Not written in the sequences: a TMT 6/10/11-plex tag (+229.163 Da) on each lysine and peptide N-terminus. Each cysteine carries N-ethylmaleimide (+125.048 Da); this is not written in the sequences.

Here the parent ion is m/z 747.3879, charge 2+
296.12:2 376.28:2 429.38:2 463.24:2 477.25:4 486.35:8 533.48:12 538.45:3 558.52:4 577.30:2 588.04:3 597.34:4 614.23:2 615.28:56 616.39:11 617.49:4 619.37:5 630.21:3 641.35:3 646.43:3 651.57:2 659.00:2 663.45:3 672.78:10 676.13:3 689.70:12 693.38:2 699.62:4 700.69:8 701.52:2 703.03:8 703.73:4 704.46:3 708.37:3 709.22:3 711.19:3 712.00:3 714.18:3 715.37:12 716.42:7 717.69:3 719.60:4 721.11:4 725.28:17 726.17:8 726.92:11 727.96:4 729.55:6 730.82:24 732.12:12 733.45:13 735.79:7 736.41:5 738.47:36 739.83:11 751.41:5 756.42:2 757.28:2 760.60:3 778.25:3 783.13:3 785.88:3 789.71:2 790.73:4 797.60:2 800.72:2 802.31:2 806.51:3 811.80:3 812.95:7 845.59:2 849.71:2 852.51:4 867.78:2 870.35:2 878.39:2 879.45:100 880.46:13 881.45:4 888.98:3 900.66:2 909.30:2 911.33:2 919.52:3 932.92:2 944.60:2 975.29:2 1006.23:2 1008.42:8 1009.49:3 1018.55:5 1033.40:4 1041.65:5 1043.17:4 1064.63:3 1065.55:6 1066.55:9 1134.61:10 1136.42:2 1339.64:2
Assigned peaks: [(486.35, "b2"), (597.34, "y5-18"), (615.28, "y5"), (616.39, "y5 isotope"), (663.45, "b4-17"), (725.28, "y6-18"), (726.17, "y6-18 isotope"), (733.45, "b5-18"), (738.47, "precursor-18^2+"), (751.41, "b5"), (879.45, "b6"), (880.46, "b6 isotope"), (911.33, "y8"), (1008.42, "y9"), (1009.49, "y9 isotope"), (1134.61, "b9")]
Candidate sequences:
- QQPPAQPGTCI (almost certain)
Elemental formula: C62[13C]4H105N16[15N]O20S
Mass error: +4.4 ppm
Protein match: Attractin (Atrn, Q9WU60)
Organism: Mus musculus
Measured neutral mass: 1492.761 Da
Order not shown by the fragments: Q1-Q2, P4-A5, P7-T9, C10-I11

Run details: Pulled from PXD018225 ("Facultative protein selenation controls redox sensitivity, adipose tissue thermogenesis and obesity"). Sample source (organism): Mus musculus. Digest: trypsin. How were the spectra acquired? On LTQ Orbitrap Velos, using CID. Fragments were measured at unit resolution, so match them within 0.5 m/z.